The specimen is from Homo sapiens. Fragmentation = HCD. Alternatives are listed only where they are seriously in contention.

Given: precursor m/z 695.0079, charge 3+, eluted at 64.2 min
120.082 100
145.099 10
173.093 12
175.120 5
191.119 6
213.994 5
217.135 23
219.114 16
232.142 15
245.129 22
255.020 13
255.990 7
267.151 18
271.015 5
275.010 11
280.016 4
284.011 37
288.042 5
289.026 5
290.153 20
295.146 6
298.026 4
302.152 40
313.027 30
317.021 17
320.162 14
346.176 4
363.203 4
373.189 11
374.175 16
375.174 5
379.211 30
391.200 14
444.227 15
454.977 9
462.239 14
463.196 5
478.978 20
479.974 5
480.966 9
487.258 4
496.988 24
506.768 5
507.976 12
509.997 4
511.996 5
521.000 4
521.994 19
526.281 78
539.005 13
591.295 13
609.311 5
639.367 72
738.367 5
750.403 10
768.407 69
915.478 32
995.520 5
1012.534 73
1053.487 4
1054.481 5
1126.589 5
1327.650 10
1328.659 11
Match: ATFAAFFGGSNPFEIFFGR (0.99)
PTMs: none
Monoisotopic mass: 2081.9999 Da
Precursor mass error: +0.9 ppm
Measured neutral mass: 2082.002 Da
Ion assignments: imm(F) (120.082), y4 (526.281), y8 (1012.534), y5 (639.367), y6 (768.407), b3-H2O (302.152), y7 (915.478), y3 (379.211), int PF-CO (217.135), int PF (245.129), int FAA (290.153), int FF-CO (267.151), int PFE (374.175), int FA (219.114), y2 (232.142), b5-H2O (444.227), b4 (391.200), b3 (320.162), b5 (462.239), b6-H2O (591.295), b2 (173.093), b4-H2O (373.189), y12 M+1 (1328.659), y12 (1327.650), a2 (145.099), y6-H2O (750.403), int FA-CO (191.119), int FF (295.146), b7-H2O (738.367), y1 (175.120), b6 (609.311), y8^2 (506.768), a4 (363.203), int PFEI (487.258), b11-H2O (1053.487)